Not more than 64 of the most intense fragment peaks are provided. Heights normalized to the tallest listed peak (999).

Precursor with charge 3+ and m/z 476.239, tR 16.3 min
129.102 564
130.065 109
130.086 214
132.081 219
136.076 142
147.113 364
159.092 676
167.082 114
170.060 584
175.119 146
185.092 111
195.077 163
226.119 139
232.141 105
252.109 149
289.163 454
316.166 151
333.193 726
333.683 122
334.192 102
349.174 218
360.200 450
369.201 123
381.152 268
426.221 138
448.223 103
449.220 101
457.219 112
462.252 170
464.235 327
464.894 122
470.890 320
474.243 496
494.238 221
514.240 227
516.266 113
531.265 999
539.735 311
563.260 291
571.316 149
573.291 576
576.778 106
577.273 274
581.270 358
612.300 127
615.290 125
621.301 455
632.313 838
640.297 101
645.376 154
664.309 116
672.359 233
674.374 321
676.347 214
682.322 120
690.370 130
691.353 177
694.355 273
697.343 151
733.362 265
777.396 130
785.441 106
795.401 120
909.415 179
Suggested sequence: GGHELSLTTGNAGGR
Confidence: near certain, 99%
Modified residues: none
Molecular formula: C57H95N21O22
Calculated mass: 1425.6961 Da
Matched intensity: 38%
Bonds covered: 12 of 14
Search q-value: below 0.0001
Observed mass: 1425.695 Da
Order not fixed by the main ion series: G1-H3
Fragment assignments:
y1: 175.119
y2: 232.141
y3: 289.163
y4: 360.200
y5: 474.243
y6: 531.265
y7: 632.313
y8: 733.362
b3: 252.109
b4: 381.152
b5: 494.238
b6: 581.270
b7: 694.355
b8: 795.401
y5-NH3: 457.219
y6-NH3: 514.240
y7-NH3: 615.290
b6-H2O: 563.260
b7-H2O: 676.347
b8-H2O: 777.396

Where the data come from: Sample species: Arabidopsis thaliana. Conditions of this sample: material: whole seedlings; time: 11 days old. Peptides were produced with trypsin as the protease. The spectra come from Orbitrap Fusion Lumos, and fragmentation was by HCD.